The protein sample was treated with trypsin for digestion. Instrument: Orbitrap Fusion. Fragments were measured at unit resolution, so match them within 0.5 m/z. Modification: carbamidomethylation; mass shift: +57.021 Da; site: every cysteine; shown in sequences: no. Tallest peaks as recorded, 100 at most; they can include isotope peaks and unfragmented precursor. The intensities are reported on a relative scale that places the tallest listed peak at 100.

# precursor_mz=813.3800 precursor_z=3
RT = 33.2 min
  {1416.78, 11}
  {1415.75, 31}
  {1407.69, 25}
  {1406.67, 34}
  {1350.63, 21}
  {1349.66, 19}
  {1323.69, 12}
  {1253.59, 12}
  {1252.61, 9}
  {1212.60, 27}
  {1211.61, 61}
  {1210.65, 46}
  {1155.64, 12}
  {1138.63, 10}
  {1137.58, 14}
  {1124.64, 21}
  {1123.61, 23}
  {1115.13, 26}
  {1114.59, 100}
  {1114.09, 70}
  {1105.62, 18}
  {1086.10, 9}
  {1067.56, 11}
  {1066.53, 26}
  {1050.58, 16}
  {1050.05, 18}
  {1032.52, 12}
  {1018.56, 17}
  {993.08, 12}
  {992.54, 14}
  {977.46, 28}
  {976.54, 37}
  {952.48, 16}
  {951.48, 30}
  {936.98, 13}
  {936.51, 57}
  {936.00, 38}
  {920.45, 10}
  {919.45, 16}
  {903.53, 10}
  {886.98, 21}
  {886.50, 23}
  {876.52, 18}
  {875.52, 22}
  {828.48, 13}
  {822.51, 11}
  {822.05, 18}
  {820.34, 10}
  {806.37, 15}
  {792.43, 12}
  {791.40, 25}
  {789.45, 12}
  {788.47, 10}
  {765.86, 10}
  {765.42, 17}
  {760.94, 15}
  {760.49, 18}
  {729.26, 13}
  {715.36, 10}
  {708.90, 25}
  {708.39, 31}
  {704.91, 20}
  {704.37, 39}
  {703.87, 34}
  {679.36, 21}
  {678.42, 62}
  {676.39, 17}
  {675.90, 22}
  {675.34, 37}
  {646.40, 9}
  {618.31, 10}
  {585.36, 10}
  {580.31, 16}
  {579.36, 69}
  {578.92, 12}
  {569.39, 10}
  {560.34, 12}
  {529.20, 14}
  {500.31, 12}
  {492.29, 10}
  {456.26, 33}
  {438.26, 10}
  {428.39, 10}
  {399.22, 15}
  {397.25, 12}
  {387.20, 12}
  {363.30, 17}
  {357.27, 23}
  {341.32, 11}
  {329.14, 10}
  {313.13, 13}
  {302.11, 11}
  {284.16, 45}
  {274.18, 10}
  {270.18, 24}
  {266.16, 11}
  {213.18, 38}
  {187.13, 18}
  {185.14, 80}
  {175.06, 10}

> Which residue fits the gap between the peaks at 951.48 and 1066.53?
Subtraction gives 115.05, which matches the residue mass of aspartate (D) (115.03).

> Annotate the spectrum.
y1 +R 175.06
y3 +ST 363.30
y4 +E 492.29
y5 +S 579.36
y6 +V 678.42
y7 +L 791.40
y8 +C 951.48
y9 +D 1066.53
y10 +A 1137.58
y10++ 569.39
y11 +D 1252.61
y12 +P 1349.66
y12++ 675.34
y13 +G 1406.67
y13++ 703.87
y14++ +I 760.49
y19++ 1018.56
b2 +VS 187.13
b3 +S 274.18
b7 646.40
b8 +C 806.37
b9 +I 919.45
b10 +I 1032.52
y5 13C 580.31
y6 13C 679.36
y7 13C 792.43
b9 13C 920.45
y8 13C 952.48
y9 13C 1067.56
y10 13C 1138.63
y13 13C 1407.69

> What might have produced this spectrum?
1) VSSESGVCIIGPDADCLVSESTR	99%

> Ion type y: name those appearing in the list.
y1, y3, y4, y5, y6, y7, y8, y9, y10, y11, y12, y13, y14 and y19.

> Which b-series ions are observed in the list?
b2, b3, b7, b8, b9 and b10.

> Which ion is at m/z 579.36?
m/z 579.36 is assigned as y5, that is, the last 5 residues (SESTR), charge 1+.

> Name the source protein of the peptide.
LTD domain-containing protein (Nmar_0616, A9A383), residues 1005 to 1027.